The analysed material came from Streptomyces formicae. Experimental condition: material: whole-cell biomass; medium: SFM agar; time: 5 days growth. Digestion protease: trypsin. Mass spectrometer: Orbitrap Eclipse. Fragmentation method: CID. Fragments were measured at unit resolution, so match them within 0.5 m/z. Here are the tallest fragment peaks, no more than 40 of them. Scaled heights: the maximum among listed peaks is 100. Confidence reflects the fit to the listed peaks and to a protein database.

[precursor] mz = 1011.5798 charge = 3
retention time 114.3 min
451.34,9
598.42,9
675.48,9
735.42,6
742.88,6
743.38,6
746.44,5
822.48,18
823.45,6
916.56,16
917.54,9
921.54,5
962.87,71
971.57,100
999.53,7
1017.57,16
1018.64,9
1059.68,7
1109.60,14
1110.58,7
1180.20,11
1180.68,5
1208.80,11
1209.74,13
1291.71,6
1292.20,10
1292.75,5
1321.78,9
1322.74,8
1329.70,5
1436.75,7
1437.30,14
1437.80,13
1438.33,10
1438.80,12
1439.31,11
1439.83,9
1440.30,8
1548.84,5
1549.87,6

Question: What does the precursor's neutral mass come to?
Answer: 3031.718 Da; that is (m/z − 1.00728) times 3.

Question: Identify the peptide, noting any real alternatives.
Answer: (tmtpro)-AIADAGITPEQIGAVIVSTVSHFK(tmtpro)
Certainty: firm

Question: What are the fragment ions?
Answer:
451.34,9 [y_1]
598.42,9 [y_2]
675.48,9 [b_4]
735.42,6 [y_3]
742.88,6 [b_12++]
743.38,6 [unknown]
746.44,5 [b_5]
822.48,18 [y_4]
823.45,6 [y_4 isotope]
916.56,16 [b_7]
917.54,9 [b_7 isotope]
921.54,5 [y_5]
962.87,71 [b_17++]
971.57,100 [unknown]
999.53,7 [unknown]
1017.57,16 [b_8]
1018.64,9 [b_8 isotope]
1059.68,7 [unknown]
1109.60,14 [y_7]
1110.58,7 [y_7 isotope]
1180.20,11 [unknown]
1180.68,5 [unknown]
1208.80,11 [y_8]
1209.74,13 [unknown]
1291.71,6 [unknown]
1292.20,10 [b_23++]
1292.75,5 [unknown]
1321.78,9 [y_9]
1322.74,8 [y_9 isotope]
1329.70,5 [y_23++]
1436.75,7 [unknown]
1437.30,14 [unknown]
1437.80,13 [unknown]
1438.33,10 [unknown]
1438.80,12 [unknown]
1439.31,11 [unknown]
1439.83,9 [unknown]
1440.30,8 [unknown]
1548.84,5 [y_12]
1549.87,6 [y_12 isotope]

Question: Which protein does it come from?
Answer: Beta-ketoacyl-[acyl-carrier-protein] synthase III (fabH, A0A291Q7T2), residues 72 to 95.

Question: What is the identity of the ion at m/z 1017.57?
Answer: The peak at m/z 1017.57 comes from b_8, that is, the first 8 residues (AIADAGIT), charge 1+.